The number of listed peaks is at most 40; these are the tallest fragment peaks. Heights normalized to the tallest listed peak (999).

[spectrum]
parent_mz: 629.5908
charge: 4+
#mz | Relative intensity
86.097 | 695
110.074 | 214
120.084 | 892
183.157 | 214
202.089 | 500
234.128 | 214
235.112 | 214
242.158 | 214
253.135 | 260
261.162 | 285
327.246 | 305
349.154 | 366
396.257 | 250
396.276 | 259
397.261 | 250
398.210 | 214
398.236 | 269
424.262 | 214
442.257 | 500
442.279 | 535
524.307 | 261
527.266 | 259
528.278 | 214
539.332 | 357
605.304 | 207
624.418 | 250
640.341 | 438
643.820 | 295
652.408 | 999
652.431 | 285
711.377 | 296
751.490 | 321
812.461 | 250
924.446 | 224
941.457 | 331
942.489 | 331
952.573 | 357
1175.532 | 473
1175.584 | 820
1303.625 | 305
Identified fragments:
y3: 398.21
y4: 527.27
y5: 640.34
y6: 711.38
y8: 941.46
y10: 1175.58
y11: 1303.63
b3: 327.25
b4: 442.26
b6: 652.41
y8-NH3: 924.45
b4-H2O: 424.26
b5-H2O++: 261.16
Imm-L/I: 86.10
Imm-H: 110.07
Imm-F: 120.08
Best candidate: KVVDPIVSNFLQSFETAIEHNK
Conf.: 90%
Elemental formula: C114H179N29O35
Explained intensity: 49%
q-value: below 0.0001
Neutral mass: 2514.334 Da
Stretches of unproven order: K1-V3, P5-I6, V7-L11, S13-F14, E15-T16, H20-K22

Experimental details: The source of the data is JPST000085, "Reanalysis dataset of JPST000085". The origin of the sample is Homo sapiens. Sample conditions: strain: 585A1 induced pluripotent stem cell line; material: cells. Enzyme: trypsin. The mass spectrometer was TripleTOF 5600.